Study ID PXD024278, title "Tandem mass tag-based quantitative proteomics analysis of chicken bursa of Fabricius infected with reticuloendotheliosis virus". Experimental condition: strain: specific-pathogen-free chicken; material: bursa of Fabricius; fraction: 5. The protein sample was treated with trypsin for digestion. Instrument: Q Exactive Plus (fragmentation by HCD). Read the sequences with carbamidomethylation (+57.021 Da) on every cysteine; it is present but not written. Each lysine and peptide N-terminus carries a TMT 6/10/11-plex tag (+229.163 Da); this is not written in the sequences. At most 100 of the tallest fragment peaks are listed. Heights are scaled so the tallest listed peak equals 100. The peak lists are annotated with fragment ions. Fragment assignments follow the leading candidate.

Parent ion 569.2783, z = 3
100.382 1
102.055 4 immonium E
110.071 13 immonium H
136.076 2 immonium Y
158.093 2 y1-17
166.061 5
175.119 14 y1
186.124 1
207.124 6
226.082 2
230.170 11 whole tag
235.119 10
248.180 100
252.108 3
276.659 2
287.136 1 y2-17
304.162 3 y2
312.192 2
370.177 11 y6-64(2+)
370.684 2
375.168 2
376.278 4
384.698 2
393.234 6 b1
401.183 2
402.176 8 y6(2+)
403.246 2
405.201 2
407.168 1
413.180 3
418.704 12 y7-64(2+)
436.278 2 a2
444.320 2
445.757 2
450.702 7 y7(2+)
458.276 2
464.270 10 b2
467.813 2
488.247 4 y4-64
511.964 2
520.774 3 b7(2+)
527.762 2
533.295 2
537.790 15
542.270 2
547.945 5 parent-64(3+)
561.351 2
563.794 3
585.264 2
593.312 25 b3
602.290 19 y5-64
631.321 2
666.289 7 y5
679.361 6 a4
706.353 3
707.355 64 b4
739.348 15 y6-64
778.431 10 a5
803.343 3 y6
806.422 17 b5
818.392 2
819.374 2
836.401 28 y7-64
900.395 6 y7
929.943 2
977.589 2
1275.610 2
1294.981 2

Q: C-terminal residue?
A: R (arginine).

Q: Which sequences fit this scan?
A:
1. YAENVPHNM(ox)TER (99%)